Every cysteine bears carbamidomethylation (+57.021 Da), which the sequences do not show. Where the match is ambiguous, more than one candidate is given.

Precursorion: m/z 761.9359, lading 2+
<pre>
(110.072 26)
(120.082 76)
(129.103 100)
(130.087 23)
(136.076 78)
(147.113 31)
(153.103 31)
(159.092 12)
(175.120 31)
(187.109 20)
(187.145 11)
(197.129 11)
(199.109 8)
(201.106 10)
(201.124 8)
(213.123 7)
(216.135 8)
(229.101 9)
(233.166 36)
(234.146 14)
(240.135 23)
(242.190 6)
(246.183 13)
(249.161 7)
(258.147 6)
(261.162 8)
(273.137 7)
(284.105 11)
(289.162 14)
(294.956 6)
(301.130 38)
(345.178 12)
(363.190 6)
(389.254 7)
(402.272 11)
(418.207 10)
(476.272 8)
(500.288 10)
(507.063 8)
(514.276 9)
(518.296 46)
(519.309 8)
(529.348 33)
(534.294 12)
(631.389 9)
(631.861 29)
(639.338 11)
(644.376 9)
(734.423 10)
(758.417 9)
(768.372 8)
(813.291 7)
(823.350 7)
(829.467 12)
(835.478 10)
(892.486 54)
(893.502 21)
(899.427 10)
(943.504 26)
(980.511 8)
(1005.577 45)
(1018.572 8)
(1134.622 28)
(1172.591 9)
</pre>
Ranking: {"FLKELGTGQFGVVK": "99%"}
Formula: C72H115N17O19
Precursor mass error: +1.1 ppm
Share of listed intensity explained: 46%
From protein: Tyrosine-protein kinase BTK (BTK, Q06187)
Species: Homo sapiens
Observed mass: 1521.857 Da
Peak assignments:
y1 147.113
y2 246.183
y4 402.272
y7 734.423
y8 835.478
y9 892.486
y10 1005.577
y11 1134.622
y12^2 631.861
b2 261.162
b3 389.254
b4 518.296
b5 631.389
y1-H2O 129.103
y1-NH3 130.087
b4-H2O 500.288
a2 233.166
Imm-F 120.082

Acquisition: Organism: Homo sapiens. Ions fragmented via HCD.